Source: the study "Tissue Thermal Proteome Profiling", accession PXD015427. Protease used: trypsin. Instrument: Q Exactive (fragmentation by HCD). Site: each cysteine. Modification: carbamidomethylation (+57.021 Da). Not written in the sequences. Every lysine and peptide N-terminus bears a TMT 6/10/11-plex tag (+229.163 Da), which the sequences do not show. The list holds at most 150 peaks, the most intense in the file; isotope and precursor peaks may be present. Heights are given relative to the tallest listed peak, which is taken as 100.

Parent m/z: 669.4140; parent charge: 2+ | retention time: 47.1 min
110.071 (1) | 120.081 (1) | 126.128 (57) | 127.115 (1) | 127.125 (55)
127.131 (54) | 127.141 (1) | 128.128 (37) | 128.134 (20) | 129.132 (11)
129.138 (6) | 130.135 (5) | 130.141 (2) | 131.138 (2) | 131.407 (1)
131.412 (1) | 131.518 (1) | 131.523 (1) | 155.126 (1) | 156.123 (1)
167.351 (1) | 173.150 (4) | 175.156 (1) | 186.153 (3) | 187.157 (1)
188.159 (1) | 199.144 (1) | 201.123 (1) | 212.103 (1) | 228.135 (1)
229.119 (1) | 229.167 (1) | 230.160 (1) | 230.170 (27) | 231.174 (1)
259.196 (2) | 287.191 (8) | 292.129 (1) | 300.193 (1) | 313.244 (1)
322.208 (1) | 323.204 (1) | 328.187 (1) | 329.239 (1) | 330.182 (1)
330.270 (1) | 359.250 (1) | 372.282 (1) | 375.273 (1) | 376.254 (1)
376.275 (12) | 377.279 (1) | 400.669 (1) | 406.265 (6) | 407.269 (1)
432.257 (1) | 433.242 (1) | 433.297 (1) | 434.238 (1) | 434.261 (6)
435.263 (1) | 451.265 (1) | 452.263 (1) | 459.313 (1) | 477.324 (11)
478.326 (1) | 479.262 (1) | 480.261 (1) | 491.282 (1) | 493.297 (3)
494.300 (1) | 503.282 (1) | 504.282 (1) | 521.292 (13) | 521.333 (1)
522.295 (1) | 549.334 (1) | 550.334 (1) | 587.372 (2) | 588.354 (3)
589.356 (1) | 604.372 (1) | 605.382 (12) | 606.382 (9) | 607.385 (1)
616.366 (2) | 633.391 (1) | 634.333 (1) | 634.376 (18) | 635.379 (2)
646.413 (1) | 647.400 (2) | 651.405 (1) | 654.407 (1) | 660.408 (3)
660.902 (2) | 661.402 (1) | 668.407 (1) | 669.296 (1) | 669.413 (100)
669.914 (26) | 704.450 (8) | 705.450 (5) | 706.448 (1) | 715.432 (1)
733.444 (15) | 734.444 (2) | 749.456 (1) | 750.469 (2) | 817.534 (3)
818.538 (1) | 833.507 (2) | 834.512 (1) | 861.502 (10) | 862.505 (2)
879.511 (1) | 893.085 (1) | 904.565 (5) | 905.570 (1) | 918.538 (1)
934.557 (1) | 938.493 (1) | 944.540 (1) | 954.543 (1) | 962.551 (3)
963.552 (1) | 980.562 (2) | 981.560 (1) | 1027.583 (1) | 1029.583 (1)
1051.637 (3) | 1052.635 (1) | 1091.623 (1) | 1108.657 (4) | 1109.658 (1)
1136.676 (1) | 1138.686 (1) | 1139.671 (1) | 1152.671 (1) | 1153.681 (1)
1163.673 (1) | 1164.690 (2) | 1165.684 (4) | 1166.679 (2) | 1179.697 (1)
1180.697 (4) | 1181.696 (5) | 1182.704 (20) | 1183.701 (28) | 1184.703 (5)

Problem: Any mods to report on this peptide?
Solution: No, nothing to report.

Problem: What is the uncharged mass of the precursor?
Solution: 1336.813 Da, i.e. (m/z − 1.00728) × 2.

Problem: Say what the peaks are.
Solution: 120.081 (immonium F); 126.128 (reporter ion); 127.125 (reporter ion); 127.131 (reporter ion); 128.128 (reporter ion); 128.134 (reporter ion); 129.132 (reporter ion); 129.138 (reporter ion); 130.135 (reporter ion); 130.141 (reporter ion); 131.138 (reporter ion); 201.123 (internal-SL); 228.135 (internal-VQ); 230.170 (cleaved tag); 231.174 (cleaved tag isotope); 259.196 (a1); 287.191 (b1); 300.193 (internal-SLV); 359.250 (y1-NH3); 376.275 (y1); 377.279 (y1 isotope); 406.265 (a2); 407.269 (a2 isotope); 434.261 (b2); 435.263 (b2 isotope); 459.313 (y2-H2O); 477.324 (y2); 478.326 (y2 isotope); 493.297 (a3); 494.300 (a3 isotope); 503.282 (b3-H2O); 504.282 (b3-H2O isotope); 521.292 (b3); 522.295 (b3 isotope); 587.372 (y3-H2O); 588.354 (y3-NH3); 589.356 (y3-NH3 isotope); 605.382 (y3); 606.382 (a4); 607.385 (a4 isotope); 616.366 (b4-H2O); 634.376 (b4); 635.379 (b4 isotope); 660.408 (parent-H2O 2+); 660.902 (parent-NH3 2+); 661.402 (parent-NH3 2+ isotope); 669.413 (parent 2+); 669.914 (parent 2+ isotope); 704.450 (y4); 705.450 (a5); 706.448 (a5 isotope); 715.432 (b5-H2O); 733.444 (b5); 734.444 (b5 isotope); 817.534 (y5); 818.538 (y5 isotope); 833.507 (a6); 834.512 (a6 isotope); 861.502 (b6); 862.505 (b6 isotope); 904.565 (y6); 905.570 (y6 isotope); 934.557 (a7); 944.540 (b7-H2O); 962.551 (b7); 963.552 (b7 isotope); 1051.637 (y7); 1052.635 (y7 isotope)

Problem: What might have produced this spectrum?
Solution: GFSLVQTK
Match probability: 0.99

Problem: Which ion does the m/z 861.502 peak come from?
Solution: The ion observed at m/z 861.502 is b6. It represents the first 6 residues (GFSLVQ), charge 1+.